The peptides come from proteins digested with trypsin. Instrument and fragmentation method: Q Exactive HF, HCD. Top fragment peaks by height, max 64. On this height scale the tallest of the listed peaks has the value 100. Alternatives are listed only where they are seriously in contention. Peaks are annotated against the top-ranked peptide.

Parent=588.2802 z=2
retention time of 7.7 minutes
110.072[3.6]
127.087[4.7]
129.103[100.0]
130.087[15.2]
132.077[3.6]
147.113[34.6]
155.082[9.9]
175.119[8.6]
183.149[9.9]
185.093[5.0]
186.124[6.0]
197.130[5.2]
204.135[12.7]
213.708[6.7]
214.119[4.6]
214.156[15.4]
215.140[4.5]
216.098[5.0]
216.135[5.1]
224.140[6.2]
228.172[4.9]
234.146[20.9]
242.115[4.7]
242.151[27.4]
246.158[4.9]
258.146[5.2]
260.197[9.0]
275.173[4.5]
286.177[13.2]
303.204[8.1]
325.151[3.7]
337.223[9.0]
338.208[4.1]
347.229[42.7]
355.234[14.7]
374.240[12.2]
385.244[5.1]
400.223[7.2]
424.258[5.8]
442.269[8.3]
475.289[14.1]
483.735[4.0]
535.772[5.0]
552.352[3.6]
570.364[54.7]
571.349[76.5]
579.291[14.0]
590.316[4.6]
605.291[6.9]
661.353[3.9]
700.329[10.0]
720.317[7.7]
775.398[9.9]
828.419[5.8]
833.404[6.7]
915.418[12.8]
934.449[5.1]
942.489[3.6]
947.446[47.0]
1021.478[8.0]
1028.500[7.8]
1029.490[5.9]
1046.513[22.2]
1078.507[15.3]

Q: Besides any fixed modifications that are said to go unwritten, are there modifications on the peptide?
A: No modification to report.

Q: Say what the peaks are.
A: y1 +K 147.11; y2 +Q 275.17; y5 +NSE 605.29; y6 +D 720.32; y7 +L 833.40; y8 +T 934.45; y9 +S 1021.48; y10 +G 1078.51; b2 +PG 155.08; b3 +S 242.12; y1-H2O 129.10; y1-NH3 130.09; y2-NH3 258.15; b4-H2O 325.15; a2 127.09; a3 214.12

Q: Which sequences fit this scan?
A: PGSTLDNSEQK
P(correct): 0.99
Also possible: none

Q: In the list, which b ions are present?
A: b2 and b3.

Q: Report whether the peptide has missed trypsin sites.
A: No missed cleavages.

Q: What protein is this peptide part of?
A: Mitochondrial import inner membrane translocase subunit Tim13 (timm13, Q6DGJ3), residues 54 to 64.